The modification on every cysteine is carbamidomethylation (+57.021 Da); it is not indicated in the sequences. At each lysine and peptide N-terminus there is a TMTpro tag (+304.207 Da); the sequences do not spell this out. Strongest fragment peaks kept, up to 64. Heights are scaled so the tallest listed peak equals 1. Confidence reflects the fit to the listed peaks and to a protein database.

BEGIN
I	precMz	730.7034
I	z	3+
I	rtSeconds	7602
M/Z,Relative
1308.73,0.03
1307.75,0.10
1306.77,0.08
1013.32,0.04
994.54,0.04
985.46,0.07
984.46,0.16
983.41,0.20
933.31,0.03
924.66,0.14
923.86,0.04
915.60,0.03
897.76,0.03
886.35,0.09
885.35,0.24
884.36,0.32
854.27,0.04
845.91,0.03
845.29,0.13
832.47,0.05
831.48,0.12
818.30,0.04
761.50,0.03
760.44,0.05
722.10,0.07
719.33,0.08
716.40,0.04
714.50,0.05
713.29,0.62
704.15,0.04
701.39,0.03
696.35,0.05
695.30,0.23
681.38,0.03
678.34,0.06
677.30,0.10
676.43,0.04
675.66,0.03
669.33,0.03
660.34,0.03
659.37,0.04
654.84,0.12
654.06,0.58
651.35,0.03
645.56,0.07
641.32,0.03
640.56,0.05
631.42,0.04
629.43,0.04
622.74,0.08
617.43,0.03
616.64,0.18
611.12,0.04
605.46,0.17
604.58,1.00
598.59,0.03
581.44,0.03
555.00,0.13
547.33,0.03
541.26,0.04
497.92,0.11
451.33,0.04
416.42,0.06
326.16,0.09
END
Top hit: LEGGVAYNVVPATMSACF, probability 99%
Modified residues: only the fixed ones
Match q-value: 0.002
Precursor neutral mass: 2189.088 Da
Specificity: one end was not made by the enzyme
Marked peaks: {"y2": 326.16, "b7²⁺": 497.92, "b2": 547.33, "b8²⁺": 555.00, "b9²⁺": 604.58, "b10²⁺": 654.06, "y6": 716.40, "b5": 760.44, "b5 isotope": 761.50, "b6": 831.48, "b6 isotope": 832.47, "y8": 884.36, "y9": 983.41, "b7": 994.54, "b10": 1306.77}

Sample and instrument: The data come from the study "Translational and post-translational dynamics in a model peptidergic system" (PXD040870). organism=Rattus norvegicus. Proteome and phosphoproteome of rat supraoptic nucleus (neuronal cell bodies) and neurointermediate lobe (axonal terminals) were compared between control rats and rats water-deprived for 48 hours. Samples were TMTpro 16-plex labelled, pooled and fractionated by high pH reversed-phase chromatography before LC-MS/MS. The sample was digested using trypsin. These are CID spectra acquired on Orbitrap Fusion Lumos. Fragment m/z values are accurate only to about 0.5.